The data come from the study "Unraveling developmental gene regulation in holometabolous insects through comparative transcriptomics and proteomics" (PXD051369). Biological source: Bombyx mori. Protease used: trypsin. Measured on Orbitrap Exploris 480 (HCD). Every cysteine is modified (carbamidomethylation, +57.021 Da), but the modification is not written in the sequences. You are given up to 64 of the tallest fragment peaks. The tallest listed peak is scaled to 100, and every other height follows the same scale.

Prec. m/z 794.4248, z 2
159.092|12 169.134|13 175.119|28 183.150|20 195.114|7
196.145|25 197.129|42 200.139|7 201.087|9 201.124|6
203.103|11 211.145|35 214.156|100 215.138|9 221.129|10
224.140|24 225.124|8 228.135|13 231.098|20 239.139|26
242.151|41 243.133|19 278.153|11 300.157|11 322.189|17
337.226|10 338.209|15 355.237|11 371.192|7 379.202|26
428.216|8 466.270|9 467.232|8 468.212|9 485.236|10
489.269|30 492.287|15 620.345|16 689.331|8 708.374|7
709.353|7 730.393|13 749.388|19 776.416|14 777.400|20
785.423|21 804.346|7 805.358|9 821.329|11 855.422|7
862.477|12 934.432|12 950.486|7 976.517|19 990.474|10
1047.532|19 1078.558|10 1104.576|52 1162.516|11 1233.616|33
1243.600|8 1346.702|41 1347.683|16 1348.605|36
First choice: QILEGANLEQITMK
ID confidence: 0.99
Modified residues: none | Calculated mass: 1586.8338 Da | Precursor mass error: +0.8 ppm | Share of listed intensity explained: 57% | Backbone bonds with an ion: 11 of 13 | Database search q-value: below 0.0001 | Residues whose order the peaks leave open: G5-A6, M13-K14
Fragment annotation: 197.129 (internal IT-H2O), 200.139 (internal NL-CO), 214.156 (a2), 215.138 (internal IT), 224.140 (b2-H2O), 225.124 (b2-NH3), 228.135 (internal NL), 242.151 (b2), 243.133 (internal LE), 278.153 (y2), 300.157 (internal LEG), 337.226 (b3-H2O), 338.209 (b3-NH3), 355.237 (b3), 371.192 (internal LEQ), 379.202 (y3), 428.216 (internal ANLE), 466.270 (b4-H2O), 485.236 (internal NLEQ), 492.287 (y4), 620.345 (y5), 708.374 (b7-H2O), 709.353 (b7-NH3), 730.393 (y13²⁺), 749.388 (y6), 785.423 (p-H2O²⁺), 862.477 (y7), 976.517 (y8), 1078.558 (b10-H2O), 1104.576 (y10), 1233.616 (y11), 1346.702 (y12)